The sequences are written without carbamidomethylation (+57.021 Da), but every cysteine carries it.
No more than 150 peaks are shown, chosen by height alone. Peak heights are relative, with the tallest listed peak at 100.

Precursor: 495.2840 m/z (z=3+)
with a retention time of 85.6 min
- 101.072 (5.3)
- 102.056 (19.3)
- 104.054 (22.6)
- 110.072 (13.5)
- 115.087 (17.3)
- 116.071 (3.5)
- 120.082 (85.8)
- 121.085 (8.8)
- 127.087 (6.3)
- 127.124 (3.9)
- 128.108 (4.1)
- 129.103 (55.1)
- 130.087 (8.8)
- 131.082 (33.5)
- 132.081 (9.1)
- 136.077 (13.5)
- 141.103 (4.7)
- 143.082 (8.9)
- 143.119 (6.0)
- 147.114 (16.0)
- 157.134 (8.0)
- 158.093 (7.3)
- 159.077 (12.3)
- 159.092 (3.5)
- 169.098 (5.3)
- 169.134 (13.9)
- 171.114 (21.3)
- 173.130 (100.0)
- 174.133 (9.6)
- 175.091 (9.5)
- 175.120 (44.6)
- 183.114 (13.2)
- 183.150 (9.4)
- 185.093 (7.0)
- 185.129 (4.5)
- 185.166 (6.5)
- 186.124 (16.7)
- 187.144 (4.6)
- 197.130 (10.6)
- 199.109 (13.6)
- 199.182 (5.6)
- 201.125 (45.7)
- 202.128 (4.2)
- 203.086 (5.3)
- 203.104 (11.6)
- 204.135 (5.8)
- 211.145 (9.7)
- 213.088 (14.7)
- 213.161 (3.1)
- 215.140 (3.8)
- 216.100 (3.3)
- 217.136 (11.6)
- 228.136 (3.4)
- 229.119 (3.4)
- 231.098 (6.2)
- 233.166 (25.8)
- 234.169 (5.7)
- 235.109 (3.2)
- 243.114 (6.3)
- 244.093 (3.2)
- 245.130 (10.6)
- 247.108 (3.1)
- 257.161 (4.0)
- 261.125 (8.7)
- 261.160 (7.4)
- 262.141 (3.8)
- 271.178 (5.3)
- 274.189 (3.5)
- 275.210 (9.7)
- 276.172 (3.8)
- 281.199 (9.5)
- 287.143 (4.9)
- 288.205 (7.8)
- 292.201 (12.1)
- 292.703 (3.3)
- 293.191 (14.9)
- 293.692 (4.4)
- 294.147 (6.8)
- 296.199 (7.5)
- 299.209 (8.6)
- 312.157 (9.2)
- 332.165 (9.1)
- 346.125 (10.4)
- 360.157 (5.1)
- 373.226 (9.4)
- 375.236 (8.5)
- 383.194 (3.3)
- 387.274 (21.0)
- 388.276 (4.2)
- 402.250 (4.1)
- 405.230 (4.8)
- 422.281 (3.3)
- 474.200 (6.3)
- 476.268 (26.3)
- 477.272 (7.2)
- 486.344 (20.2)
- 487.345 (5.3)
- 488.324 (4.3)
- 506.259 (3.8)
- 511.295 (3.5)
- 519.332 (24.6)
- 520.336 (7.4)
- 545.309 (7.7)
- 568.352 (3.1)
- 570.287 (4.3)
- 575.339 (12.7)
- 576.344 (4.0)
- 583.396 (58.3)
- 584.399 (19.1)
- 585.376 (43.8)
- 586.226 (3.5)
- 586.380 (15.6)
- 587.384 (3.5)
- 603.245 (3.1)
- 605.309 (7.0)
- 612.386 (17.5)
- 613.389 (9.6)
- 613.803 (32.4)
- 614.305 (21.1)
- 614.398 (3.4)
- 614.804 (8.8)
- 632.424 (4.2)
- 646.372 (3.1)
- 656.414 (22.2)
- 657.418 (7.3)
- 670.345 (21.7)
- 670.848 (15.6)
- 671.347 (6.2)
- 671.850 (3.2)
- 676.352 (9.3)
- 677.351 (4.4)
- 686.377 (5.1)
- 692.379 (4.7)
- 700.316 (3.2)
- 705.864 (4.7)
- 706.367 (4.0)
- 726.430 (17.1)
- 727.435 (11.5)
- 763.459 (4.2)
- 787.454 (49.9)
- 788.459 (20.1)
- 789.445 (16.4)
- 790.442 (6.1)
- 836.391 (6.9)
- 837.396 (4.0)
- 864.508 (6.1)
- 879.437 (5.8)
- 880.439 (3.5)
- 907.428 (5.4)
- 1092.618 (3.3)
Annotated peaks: 175.120 (y1), 288.205 (y2), 387.274 (y3), 486.344 (y4), 583.396 (y5), 292.201 (y5++), 186.124 (b2), 299.209 (b3), 511.295 (b5), 158.093 (y1-NH3), 271.178 (y2-NH3), 405.230 (y7-NH3++), 169.098 (b2-NH3), 281.199 (b3-H2O), 141.103 (b3-H2O++), 296.199 (int. PVV), 360.157 (int. PDF), 474.200 (int. PDFN), 603.245 (int. PDFNE), 102.056 (imm(E)), 120.082 (imm(F)), 121.085 (imm(F) M+1), 292.703 (y5++ M+1), 388.276 (y3 M+1), 487.345 (y4 M+1), 584.399 (y5 M+1)
Rank 1: GKLPDFNEPVVLR
Confidence: very strong
Next best: none found
Modifications: none
Formula: C68H110N18O19
Monoisotopic mass: 1482.8195 Da
Mass error: +7.2 ppm
Explained intensity: 23%
Cleavages seen: 8 of 12
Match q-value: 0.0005
Species: Candida albicans
Precursor neutral mass: 1482.830 Da

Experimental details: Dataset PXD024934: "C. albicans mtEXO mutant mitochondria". The sample was obtained from Candida albicans. Recorded for this sample: material: isolated mitochondria; extract: FASP trypsin digest. The proteins were cleaved with trypsin. The spectra come from LTQ Orbitrap Elite, and fragmentation was by HCD.